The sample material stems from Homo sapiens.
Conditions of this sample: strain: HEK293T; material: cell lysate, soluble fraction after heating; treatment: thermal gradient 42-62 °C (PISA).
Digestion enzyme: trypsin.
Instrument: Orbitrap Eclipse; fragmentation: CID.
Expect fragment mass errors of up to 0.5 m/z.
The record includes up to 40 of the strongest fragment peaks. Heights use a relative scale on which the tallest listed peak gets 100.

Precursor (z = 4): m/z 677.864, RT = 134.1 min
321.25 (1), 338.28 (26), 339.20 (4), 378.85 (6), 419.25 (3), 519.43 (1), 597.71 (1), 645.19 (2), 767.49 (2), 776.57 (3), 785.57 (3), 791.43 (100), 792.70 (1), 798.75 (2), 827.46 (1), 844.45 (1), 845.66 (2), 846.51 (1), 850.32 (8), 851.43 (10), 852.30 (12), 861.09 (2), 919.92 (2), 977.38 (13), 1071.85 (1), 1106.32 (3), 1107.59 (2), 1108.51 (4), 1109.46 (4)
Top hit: (+304.21)-TIQEMQQK(+304.21)LEDFRDYR
Certainty: 90%
Could also be: none
PTMs: a TMTpro tag on the N-terminus and a TMTpro tag on K8 | Molecular formula: C106[13C]14H192N28[15N]4O36S | Share of listed intensity explained: 70% | Backbone bonds with an ion: 7 of 15 | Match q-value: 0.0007 | Source protein: Alpha-actinin-4 (ACTN4, O43707) | Species: Homo sapiens | Precursor neutral mass: 2707.427 Da
Peaks accounted for: 338.28 y2, 378.85 y5²⁺, 519.43 b2, 776.57 b4, 791.43 b14³⁺, 798.75 b8²⁺, 845.66 b15³⁺, 919.92 b10²⁺, 977.38 b11²⁺